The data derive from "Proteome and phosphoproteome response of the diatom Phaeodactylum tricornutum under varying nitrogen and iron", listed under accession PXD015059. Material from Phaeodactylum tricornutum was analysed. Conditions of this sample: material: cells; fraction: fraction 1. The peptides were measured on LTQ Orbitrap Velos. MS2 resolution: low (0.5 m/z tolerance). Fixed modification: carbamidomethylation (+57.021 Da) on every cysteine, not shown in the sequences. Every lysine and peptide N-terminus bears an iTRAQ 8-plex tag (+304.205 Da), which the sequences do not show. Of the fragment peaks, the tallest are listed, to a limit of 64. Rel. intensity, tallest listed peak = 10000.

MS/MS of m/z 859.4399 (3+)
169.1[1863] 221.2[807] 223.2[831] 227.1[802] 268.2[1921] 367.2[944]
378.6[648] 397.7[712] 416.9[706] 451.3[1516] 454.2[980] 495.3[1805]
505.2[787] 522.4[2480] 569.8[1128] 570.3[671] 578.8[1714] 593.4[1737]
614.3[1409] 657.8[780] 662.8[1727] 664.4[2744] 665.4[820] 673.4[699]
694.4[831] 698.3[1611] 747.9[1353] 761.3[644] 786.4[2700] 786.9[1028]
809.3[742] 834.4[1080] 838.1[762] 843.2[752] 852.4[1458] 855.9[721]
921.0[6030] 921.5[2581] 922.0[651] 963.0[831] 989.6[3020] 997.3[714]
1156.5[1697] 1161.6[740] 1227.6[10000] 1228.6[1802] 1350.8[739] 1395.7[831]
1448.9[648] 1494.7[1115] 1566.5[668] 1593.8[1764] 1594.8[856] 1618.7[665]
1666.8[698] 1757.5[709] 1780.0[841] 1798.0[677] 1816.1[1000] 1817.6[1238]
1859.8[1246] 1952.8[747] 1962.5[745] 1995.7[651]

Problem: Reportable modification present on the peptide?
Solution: Yes, it has phosphorylation on S9 and phosphorylation on S12.

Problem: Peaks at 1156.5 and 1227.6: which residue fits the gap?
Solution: That is a gap of 71.1, so it matches alanine (A) (residue mass 71.0).

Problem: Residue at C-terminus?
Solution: K = lysine.

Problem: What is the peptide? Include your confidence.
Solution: ISEDKPAAS(ph)DNS(ph)AAK
Reliability: 98%

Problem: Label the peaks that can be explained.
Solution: 451.3: y1 +K, 522.4: y2 +A, 593.4: y3 +A, 989.6: y6 +DNS(ph), 495.3: y6^2+, 1156.5: y7 +S(ph), 578.8: y7^2+, 1227.6: y8 +A, 614.3: y8^2+, 1395.7: y10 +PA, 698.3: y10^2+, 852.4: b10^2+, 569.8: y7-H2O^2+, 963.0: y12-H2O^2+, 1228.6: y8 M+1

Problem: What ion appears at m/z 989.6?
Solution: That peak, m/z 989.6, is y6: the last 6 residues (DNSAAK), charge 1+.